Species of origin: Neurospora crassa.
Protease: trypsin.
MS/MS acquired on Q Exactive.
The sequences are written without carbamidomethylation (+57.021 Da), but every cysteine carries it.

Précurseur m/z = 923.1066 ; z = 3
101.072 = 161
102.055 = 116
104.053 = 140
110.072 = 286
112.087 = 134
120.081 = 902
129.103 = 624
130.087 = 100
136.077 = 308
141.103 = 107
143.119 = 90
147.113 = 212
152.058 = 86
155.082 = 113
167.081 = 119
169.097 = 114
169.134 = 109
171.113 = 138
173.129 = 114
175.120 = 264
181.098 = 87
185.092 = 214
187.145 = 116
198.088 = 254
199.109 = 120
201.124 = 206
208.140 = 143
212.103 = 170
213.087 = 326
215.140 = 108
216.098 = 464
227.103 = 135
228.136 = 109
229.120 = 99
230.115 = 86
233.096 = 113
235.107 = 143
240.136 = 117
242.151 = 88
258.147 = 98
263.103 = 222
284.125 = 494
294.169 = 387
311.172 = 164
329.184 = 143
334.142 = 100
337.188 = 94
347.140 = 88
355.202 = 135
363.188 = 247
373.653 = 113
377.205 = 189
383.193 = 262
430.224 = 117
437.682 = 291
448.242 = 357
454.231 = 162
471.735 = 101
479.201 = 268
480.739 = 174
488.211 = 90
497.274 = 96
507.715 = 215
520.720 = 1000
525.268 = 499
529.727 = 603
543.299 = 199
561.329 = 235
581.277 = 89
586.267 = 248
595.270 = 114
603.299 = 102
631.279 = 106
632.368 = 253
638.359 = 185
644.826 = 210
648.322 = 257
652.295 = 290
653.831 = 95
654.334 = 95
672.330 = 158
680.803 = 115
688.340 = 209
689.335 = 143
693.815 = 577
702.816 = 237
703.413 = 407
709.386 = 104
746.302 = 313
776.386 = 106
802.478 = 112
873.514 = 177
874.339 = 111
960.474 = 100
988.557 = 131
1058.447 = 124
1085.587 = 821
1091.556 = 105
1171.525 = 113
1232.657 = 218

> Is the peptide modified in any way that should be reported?
Yes. Reportable: phosphorylation on S3.

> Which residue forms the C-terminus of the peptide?
Lysine, i.e. K.

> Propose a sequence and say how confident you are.
RHS[Phospho]GLDQTTINTMFPDAVAAIATEK
Confidence in the match: 99%
Alternative assignments: nothing close

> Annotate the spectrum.
Q immonium	101.072
E immonium	102.055
M immonium	104.053
H immonium	110.072
R-NH3 immonium	112.087
F immonium	120.081
y1-H2O	129.103
y1-NH3	130.087
internal GL-CO	143.119
y1	147.113
internal GL	171.113
internal PD-CO	185.092
internal TI-CO	187.145
internal NT-H2O	198.088
internal LD-CO	201.124
internal QT-H2O	212.103
internal PD	213.087
internal TI	215.140
internal NT	216.098
internal IN	228.136
internal LD	229.120
internal QT	230.115
internal TM	233.096
internal AVA	242.151
y2-H2O	258.147
internal PDA	284.125
b2	294.169
internal TIN-H2O	311.172
internal TIN	329.184
internal NTM	347.140
b3-H3PO4	363.188
b6^2	373.653
y3	377.205
internal PDAV	383.193
y4-H2O	430.224
b7^2	437.682
y4	448.242
internal PDAVA	454.231
b8-H2O^2	479.201
b8^2	488.211
internal PDAVAA	525.268
b9-H2O^2	529.727
y11^2	543.299
y5	561.329
b10-H2O^2	586.267
b10^2	595.270
b11-H3PO4^2	603.299
b5	631.279
y6	632.368
b6-H3PO4	648.322
b11^2	652.295
b12-H3PO4^2	653.831
b12-H3PO4^2 13C	654.334
b12-H2O^2	693.815
b12^2	702.816
y7	703.413
b6	746.302
b7-H3PO4	776.386
y8	802.478
y9	873.514
b9-H2O	1058.447
y11	1085.587
b10-H3PO4	1091.556
b10-H2O	1171.525
y12	1232.657

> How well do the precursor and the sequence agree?
The theoretical m/z is 923.1089, which gives an error of -2.5 ppm.

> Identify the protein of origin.
RNA-binding protein VTS1 (vts1, Q7RZQ3), residues 205 to 229.

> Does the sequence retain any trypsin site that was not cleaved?
Missed cleavage count: 1; located after R1.

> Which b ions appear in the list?
b2, b5, b6, b7, b8, b10, b11 and b12.